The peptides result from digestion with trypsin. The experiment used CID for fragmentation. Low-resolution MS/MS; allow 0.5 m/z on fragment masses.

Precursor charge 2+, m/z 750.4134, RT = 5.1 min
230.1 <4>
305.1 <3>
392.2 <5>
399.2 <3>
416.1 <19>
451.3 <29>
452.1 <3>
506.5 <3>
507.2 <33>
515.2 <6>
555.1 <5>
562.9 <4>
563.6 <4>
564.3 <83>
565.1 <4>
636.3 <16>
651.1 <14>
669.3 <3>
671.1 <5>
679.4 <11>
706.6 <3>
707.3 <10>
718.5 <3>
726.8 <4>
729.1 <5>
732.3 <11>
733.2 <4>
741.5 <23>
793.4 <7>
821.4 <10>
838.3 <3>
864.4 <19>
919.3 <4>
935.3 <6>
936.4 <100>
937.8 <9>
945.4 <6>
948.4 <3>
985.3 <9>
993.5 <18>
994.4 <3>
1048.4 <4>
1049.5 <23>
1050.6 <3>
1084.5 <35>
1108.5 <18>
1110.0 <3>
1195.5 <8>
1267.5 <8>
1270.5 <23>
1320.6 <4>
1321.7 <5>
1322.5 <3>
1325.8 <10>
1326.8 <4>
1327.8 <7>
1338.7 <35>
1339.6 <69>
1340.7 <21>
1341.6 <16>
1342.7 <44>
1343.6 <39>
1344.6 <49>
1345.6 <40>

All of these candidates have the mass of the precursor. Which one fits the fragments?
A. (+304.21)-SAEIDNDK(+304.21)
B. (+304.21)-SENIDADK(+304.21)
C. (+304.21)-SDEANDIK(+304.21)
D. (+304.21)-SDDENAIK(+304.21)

C, namely (+304.21)-SDEANDIK(+304.21). In terms of matched b and y ions, the counts are 5 for A, 5 for B, 15 for C and 9 for D.

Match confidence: very high
Annotated peaks:
392.2	b(1)
451.3	y(1)
452.1	y(1) M+1
507.2	b(2)
564.3	y(2)
636.3	b(3)
679.4	y(3)
707.3	b(4)
741.5	prec-18^2
821.4	b(5)
864.4	y(5)
919.3	b(6)-17
936.4	b(6)
993.5	y(6)
994.4	y(6) M+1
1049.5	b(7)
1050.6	b(7) M+1
1108.5	y(7)